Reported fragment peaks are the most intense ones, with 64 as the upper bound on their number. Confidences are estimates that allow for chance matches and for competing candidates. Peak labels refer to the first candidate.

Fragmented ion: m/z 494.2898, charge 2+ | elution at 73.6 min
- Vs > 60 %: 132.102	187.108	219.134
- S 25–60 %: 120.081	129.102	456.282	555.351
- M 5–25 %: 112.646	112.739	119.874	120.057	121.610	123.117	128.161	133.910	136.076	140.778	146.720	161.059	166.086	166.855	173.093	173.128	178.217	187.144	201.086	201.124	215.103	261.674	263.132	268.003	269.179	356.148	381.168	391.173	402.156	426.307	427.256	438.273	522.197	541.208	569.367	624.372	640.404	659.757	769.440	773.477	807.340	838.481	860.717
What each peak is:
m/z 132.102: y1 +L
m/z 219.134: y2 +S
m/z 773.477: y7
m/z 215.103: b2 +DV
m/z 456.282: b4 +KL
m/z 569.367: b5 +L
m/z 640.404: b6 +A
m/z 769.440: b7 +E
m/z 201.124: y2-H2O
m/z 438.273: b4-H2O
m/z 187.108: a2
m/z 173.093: internal AE-CO
m/z 201.086: internal AE
m/z 426.307: internal KLLA
m/z 427.256: internal LLAE
Putative IDs:
1. DVKLLAESL | 0.99
Modifications: none
Theoretical neutral mass: 986.5648 Da
Cleavages seen: 6 of 8
Taxon: Homo sapiens
Measured neutral mass: 986.565 Da

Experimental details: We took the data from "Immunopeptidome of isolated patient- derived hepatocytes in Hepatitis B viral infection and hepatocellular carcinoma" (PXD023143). Source species: Homo sapiens. Sample preparation did not include digestion with a protease. MS2 spectra: HCD, acquired on Orbitrap Fusion Lumos.